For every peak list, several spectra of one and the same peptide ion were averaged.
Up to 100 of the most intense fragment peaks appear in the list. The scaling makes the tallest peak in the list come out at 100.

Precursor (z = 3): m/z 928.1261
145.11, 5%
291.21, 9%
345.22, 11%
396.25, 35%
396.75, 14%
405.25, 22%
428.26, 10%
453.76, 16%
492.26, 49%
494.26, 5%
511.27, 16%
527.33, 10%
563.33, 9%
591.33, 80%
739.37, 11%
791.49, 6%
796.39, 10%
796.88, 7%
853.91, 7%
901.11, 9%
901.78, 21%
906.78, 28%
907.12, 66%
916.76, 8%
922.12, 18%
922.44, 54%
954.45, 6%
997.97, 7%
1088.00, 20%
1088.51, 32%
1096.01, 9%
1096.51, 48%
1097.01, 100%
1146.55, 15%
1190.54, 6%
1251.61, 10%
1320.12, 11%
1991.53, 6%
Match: [iTRAQ4plex]-SIM[Oxidation]VPTSSNNNNLNDDDK[iTRAQ4plex]NNK[iTRAQ4plex]
Estimated confidence: 0.99
Modified residues: an iTRAQ 4-plex tag on the N-terminus, oxidation on M3, an iTRAQ 4-plex tag on K18 and an iTRAQ 4-plex tag on K21 | Elemental formula: C104[13C]9H188N33[15N]3O43S | Calculated monoisotopic mass: 2781.3565 Da | Matched intensity: 85% | Backbone bonds with an ion: 10 of 20
Peak assignments: 145.11 [intact tag], 291.21 [y1], 345.22 [b2], 396.25 [y4^2], 396.75 [y4^2 iso1], 405.25 [y2], 428.26 [b3-CH4SO], 453.76 [y5^2], 492.26 [b3], 511.27 [y6^2], 527.33 [b4-CH4SO], 563.33 [a4], 591.33 [b4], 739.37 [y10^2], 791.49 [y4], 796.39 [y11^2], 796.88 [y11^2 iso1], 906.78 [precursor-CH4SO^3], 907.12 [precursor-CH4SO^3 iso1], 922.12 [precursor-H2O^3], 922.44 [precursor-NH3^3], 1088.00 [y17-NH3^2], 1088.51 [y17-NH3^2 iso1], 1096.51 [y17^2], 1097.01 [y17^2 iso1]

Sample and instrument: Sample species: Plasmodium falciparum. Fragmentation = HCD.